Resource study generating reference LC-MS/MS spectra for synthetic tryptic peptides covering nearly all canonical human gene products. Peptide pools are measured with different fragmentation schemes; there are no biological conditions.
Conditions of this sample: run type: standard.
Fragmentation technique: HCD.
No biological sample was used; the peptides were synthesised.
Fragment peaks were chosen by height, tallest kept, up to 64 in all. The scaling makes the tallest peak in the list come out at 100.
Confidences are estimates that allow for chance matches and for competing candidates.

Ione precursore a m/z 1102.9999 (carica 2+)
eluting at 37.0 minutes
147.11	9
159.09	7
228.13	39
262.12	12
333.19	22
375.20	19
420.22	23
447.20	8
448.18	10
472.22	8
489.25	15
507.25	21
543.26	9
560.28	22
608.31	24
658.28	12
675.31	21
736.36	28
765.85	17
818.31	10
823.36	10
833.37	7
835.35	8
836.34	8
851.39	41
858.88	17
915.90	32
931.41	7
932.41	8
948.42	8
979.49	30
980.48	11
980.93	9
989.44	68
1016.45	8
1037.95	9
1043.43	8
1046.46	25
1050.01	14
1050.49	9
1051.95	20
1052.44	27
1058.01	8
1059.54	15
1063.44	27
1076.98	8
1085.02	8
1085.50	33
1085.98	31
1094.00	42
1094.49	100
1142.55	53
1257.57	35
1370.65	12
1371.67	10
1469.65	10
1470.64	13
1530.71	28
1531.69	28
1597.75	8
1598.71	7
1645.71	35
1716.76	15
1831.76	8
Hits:
1. LNFNADC[Carbamidomethyl]LDYKDQTSSWK | very strong
Modified residues: carbamidomethylation on C7
Cleavages seen: 17 of 17
Precursor neutral mass: 2203.985 Da
Stretches of unproven order: none
Peak assignments:
147.11,y1
159.09,imm W
228.13,b2
262.12,int NF
333.19,y2
375.20,b3
420.22,y3
447.20,int NFNA
448.18,int FNAD
472.22,b4-NH3
489.25,b4
507.25,y4
543.26,b5-NH3
560.28,b5
608.31,y5
658.28,b6-NH3
675.31,b6
736.36,y6
765.85,y12++
818.31,b7-NH3
823.36,y13++
833.37,y7-H2O
835.35,b7
851.39,y7
858.88,y14++
915.90,y15++
931.41,b8-NH3
932.41,b8-NH3 13C
948.42,b8
979.49,y8
980.93,y16-NH3++
989.44,y16++
1037.95,y17-NH3++
1046.46,y17++
1063.44,b9
1094.00,precursor-H2O++
1094.49,precursor-NH3++
1142.55,y9
1257.57,y10
1370.65,y11
1469.65,b12
1470.64,b12 13C
1530.71,y12
1645.71,y13
1716.76,y14